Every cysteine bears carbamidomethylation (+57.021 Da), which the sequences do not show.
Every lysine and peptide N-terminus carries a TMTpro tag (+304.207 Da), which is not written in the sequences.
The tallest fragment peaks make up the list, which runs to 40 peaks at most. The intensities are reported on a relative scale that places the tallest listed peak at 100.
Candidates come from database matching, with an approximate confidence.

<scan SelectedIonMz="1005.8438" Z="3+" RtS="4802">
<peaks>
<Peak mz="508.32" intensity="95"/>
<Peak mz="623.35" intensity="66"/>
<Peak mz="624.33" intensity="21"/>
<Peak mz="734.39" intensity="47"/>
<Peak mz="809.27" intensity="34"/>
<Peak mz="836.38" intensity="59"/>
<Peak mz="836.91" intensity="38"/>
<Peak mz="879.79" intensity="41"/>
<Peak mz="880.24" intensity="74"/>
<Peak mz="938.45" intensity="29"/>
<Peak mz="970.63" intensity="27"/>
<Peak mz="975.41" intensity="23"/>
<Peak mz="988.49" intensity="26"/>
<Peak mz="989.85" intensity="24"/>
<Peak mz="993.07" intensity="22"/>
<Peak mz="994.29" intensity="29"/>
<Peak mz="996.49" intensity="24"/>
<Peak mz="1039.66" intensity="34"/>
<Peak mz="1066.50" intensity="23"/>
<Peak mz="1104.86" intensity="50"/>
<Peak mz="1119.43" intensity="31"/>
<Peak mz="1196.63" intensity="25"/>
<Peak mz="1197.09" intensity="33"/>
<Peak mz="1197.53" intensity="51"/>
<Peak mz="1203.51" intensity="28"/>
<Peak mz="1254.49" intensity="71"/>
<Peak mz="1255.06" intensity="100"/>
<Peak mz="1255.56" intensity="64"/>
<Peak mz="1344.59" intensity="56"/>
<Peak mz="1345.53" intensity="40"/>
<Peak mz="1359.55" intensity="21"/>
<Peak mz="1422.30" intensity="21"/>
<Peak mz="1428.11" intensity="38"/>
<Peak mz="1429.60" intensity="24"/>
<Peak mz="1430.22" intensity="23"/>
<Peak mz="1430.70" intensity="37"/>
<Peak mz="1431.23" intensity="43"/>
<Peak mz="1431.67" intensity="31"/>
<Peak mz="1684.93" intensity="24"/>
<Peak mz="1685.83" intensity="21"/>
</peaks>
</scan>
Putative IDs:
1. TQTVCSFTDGALVQHQEWDGK 0.99
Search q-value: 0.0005
Taxon: Macaca mulatta
Observed mass: 3014.510 Da
Residues whose order the peaks leave open: T1-V4, C5-D9, G10-L12, G20-K21
Explained peaks: {"y2": 508.32, "y3": 623.35, "y3 13C": 624.33, "b4": 734.39, "y4": 809.27, "y12++": 836.38, "y5": 938.45, "b15++": 975.41, "b16++": 1039.66, "y6": 1066.50, "b18++": 1197.53, "y7": 1203.51, "b19++": 1255.06, "b9": 1344.59, "b9 13C": 1345.53, "y9": 1430.70, "b13": 1684.93, "b13 13C": 1685.83}

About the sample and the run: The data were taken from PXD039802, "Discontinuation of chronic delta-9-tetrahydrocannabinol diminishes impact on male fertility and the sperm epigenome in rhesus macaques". The sample under study is from Macaca mulatta. Sample details: run type: fraction series; material: seminal fluid; mixed conditions: pre-THC, moderate THC, heavy THC and post-discontinuation samples plus pooled reference. The protease used was trypsin. The measurements were made on Orbitrap Fusion. Low-resolution MS/MS; allow 0.5 m/z on fragment masses.